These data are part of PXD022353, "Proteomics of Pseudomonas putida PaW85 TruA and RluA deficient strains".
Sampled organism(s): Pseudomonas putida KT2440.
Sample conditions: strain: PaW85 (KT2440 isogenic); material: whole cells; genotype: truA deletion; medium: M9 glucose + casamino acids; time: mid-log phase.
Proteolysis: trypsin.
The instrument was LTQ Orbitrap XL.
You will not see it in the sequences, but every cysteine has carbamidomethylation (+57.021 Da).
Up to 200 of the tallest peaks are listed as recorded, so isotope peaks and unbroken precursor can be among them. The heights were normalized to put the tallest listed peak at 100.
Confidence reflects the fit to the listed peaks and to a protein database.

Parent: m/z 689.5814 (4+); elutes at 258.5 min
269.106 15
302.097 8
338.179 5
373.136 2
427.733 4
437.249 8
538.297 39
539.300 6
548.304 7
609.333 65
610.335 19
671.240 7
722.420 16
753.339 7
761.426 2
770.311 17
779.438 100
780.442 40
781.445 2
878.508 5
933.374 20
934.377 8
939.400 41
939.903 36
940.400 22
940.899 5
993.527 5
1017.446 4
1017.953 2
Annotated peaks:
ion	m/z
y2 +YR	338.179
y3 +V	437.249
y4 +T	538.297
y5 +A	609.333
y6 +L	722.420
y7 +G	779.438
y8 +V	878.508
y9 +D	993.527
b2 +HM	269.106
b6	671.240
b7 +V	770.311
b8 +Y	933.374
b13++	753.339
b17++	939.400
b19++ +VG	1017.446
y7-H2O	761.426
int. GED	302.097
int. AGED	373.136
y4 iso1	539.300
y5 iso1	610.335
y7 iso1	780.442
y7 iso2	781.445
b8 iso1	934.377
b17++ iso1	939.903
b17++ iso2	940.400
b17++ iso3	940.899
b19++ iso1	1017.953
ID: HMSAEDVYKALMEAGEDVGLATVYR (prob. 99%)
Modifications: none | Molecular formula: C119H187N31O40S2 | Mass error: -1.0 ppm | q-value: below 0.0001 | Stretches of unproven order: H1-M2, S3-D6, K9-E13, A14-E16, Y24-R25